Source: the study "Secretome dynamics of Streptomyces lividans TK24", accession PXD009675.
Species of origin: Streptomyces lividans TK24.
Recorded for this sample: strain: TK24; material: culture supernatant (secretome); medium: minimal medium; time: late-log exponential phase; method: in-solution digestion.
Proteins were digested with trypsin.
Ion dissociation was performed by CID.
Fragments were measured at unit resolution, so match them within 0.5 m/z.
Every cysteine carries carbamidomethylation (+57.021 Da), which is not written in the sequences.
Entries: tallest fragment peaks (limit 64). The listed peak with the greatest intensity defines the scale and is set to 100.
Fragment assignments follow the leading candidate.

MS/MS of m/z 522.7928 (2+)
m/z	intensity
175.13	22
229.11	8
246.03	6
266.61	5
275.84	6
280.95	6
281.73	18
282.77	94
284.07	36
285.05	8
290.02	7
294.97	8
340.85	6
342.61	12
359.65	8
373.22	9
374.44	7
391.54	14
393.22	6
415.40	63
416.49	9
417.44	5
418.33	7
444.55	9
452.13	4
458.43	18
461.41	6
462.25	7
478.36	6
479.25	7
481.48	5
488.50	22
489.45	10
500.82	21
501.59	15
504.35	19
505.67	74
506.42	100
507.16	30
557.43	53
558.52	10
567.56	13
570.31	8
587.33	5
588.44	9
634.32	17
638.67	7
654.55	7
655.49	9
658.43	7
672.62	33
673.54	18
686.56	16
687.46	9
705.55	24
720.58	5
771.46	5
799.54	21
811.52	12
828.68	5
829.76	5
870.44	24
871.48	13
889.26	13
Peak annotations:
| m/z | ion |
|---|---|
| 175.13 | y1 |
| 373.22 | b3 |
| 458.43 | y4 |
| 488.50 | b4 |
| 489.45 | b4 13C |
| 557.43 | y5 |
| 558.52 | y5 13C |
| 570.31 | b5-NH3 |
| 587.33 | b5 |
| 654.55 | y6-H2O |
| 655.49 | y6-NH3 |
| 658.43 | a6 |
| 672.62 | y6 |
| 673.54 | y6 13C |
| 686.56 | b6 |
| 687.46 | b6 13C |
| 799.54 | b7 |
| 811.52 | y7-NH3 |
| 828.68 | y7 |
| 870.44 | b8 |
| 871.48 | b8 13C |
What it could be:
* TDRDVVLAR (99%)
PTMs: none | Molecular formula: C43H77N15O15 | Monoisotopic mass: 1043.5724 Da | Error: -1.3 ppm | Matched intensity: 31% | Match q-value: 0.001 | Neutral mass: 1043.571 Da | Order taken from the database: T1-D2